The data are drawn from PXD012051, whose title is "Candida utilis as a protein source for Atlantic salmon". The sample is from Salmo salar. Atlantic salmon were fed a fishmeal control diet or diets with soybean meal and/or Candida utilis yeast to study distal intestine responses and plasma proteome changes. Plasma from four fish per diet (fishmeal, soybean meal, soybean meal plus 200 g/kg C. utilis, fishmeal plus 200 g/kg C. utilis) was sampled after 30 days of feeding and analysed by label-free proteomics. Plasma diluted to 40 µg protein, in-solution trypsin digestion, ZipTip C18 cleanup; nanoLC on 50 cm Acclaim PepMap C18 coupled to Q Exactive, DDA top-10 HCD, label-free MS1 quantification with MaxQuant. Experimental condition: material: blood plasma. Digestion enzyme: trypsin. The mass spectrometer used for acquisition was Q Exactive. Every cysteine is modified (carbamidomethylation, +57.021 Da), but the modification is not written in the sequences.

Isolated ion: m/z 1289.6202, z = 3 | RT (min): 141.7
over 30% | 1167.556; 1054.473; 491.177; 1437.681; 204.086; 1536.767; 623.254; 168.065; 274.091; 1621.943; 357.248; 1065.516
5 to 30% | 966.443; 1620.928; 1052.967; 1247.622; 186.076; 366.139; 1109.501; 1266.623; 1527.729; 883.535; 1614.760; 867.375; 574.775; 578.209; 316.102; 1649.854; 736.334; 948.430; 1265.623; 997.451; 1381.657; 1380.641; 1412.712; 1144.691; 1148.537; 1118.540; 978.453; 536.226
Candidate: TDQHFHTVVTVFDSPYDDIIVGNVLGNFLSCSGGR (confidence 0.99)
Elemental formula: C171H256N46O55S
Mass error: +0.5 ppm
Share of listed intensity explained: 67%
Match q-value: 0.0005
Organism: Salmo salar
Neutral mass: 3865.839 Da
Peak annotations:
491.18 → internal PYDD
536.23 → y5+
574.78 → b10-H2O++
623.25 → y6+
736.33 → y7+
867.38 → b7+
948.43 → b8-H2O+
966.44 → b8+
997.45 → y9+
1052.97 → b18++
1054.47 → y10+
1065.52 → b9+
1109.50 → b19++
1118.54 → y21-NH3++
1148.54 → b10-H2O+
1167.56 → y11+
1247.62 → b11-H2O+
1265.62 → b11+
1266.62 → y12+
1412.71 → b12+
1437.68 → y14+
1527.73 → b13+
1536.77 → y15+
1614.76 → b14+
1649.85 → y16+